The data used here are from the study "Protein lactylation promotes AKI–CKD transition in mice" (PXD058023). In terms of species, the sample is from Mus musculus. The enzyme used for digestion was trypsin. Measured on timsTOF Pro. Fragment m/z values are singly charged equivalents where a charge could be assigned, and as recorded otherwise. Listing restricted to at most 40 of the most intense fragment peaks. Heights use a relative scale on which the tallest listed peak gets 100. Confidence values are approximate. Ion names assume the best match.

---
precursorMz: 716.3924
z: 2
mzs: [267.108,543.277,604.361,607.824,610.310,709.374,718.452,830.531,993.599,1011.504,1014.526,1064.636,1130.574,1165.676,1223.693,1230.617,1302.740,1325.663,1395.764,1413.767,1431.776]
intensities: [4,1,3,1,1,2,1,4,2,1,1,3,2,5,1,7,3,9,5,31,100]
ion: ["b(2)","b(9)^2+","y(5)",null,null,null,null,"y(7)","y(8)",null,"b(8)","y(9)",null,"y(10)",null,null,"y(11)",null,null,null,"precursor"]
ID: EHTAYLIK(cm)ALSK
Reliability: 40%